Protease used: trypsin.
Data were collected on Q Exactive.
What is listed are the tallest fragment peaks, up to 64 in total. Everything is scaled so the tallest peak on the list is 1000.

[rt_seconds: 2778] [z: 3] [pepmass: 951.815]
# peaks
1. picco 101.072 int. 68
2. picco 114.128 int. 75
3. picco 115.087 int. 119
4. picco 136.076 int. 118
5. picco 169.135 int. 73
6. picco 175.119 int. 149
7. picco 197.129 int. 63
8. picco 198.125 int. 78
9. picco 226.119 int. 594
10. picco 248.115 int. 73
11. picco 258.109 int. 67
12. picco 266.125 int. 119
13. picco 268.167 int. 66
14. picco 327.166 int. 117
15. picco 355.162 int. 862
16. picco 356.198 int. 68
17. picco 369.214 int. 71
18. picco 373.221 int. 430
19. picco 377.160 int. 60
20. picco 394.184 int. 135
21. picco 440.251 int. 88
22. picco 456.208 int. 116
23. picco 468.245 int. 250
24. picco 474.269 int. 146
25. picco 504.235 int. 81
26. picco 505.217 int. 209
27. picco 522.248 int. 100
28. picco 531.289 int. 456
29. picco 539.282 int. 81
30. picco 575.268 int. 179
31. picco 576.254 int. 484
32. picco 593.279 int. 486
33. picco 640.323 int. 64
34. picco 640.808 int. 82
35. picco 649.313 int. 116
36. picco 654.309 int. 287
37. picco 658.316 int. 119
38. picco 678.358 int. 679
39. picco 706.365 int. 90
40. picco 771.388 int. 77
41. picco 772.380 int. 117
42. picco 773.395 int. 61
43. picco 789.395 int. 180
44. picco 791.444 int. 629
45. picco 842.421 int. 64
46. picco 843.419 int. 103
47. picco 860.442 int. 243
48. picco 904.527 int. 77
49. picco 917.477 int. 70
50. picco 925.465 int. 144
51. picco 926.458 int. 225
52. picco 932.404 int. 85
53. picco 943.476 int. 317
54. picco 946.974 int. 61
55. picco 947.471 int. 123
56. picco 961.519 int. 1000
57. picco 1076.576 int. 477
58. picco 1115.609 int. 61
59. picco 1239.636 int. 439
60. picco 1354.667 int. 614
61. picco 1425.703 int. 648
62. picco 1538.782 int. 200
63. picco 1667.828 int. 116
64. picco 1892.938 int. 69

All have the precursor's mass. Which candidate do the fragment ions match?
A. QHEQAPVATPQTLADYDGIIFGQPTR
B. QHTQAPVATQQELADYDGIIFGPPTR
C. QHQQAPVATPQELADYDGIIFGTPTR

Choice C, QHQQAPVATPQELADYDGIIFGTPTR. Matched b and y ions per candidate: 3 for A, 4 for B and 21 for C.

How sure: high
What each peak is:
175.12 y(1)
373.22 y(3)
474.27 y(4)
531.29 y(5)
678.36 y(6)
791.44 y(7)
904.53 y(8)
1076.58 y(10)
1239.64 y(11)
1354.67 y(12)
1425.70 y(13)
1538.78 y(14)
1667.83 y(15)
1892.94 y(17)
946.97 y(17)^2
266.13 b(2)
394.18 b(3)
522.25 b(4)
593.28 b(5)
789.40 b(7)
860.44 b(8)
248.12 b(2)-H2O
377.16 b(3)-NH3
504.24 b(4)-H2O
505.22 b(4)-NH3
575.27 b(5)-H2O
576.25 b(5)-NH3
771.39 b(7)-H2O
772.38 b(7)-NH3
842.42 b(8)-H2O
843.42 b(8)-NH3
943.48 b(9)-H2O
649.31 b(12)-H2O^2
101.07 a(1)
169.14 internal-PV-CO
197.13 internal-PV
198.13 internal-PQ-CO
226.12 internal-PQ
258.11 internal-QE
268.17 internal-APV
327.17 internal-TPQ
355.16 internal-PQE
369.21 internal-PVAT
456.21 internal-TPQE
468.25 internal-PQEL
539.28 internal-PQELA
654.31 internal-PQELAD
136.08 imm. Y
947.47 y(17)^2 isotope